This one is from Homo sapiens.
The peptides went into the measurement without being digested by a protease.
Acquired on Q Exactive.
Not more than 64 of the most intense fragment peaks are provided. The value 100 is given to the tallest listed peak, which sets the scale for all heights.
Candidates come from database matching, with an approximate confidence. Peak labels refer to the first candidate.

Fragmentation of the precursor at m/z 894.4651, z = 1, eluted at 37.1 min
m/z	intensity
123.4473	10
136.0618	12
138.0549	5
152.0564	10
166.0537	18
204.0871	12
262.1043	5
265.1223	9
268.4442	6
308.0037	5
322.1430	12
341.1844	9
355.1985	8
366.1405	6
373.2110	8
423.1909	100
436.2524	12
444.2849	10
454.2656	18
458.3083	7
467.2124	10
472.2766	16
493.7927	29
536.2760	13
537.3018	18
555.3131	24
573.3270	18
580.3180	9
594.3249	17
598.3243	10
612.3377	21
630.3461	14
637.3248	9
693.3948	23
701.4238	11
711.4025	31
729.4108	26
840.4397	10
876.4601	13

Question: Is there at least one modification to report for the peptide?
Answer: Yes. Reportable: oxidation on M9.

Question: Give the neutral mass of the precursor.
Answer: Mass (neutral) 893.458 Da, computed as (m/z − 1.00728) × 1.

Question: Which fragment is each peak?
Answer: y1 +M[Oxidation] (166.0537), y2 +V (265.1223), y3 +G (322.1430), y4 +T (423.1909), y5 +I (536.2760), y6 +T (637.3248), b5 (472.2766), b6 +T (573.3270), b7 +G (630.3461), b8 +V (729.4108), b4-H2O (341.1844), b5-H2O (454.2656), b6-H2O (555.3131), b7-H2O (612.3377), b8-H2O (711.4025), a5 (444.2849), a8 (701.4238), int ASTI (373.2110)

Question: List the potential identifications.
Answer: VASTITGVM[Oxidation] [99%]

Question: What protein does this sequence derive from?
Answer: Perilipin-2 (PLIN2, Q99541), residues 130 to 138.

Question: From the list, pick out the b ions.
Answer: b5, b6, b7 and b8.

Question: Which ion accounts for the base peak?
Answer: That peak, m/z 423.1909, is y4: the last 4 residues (TGVM), charge 1+.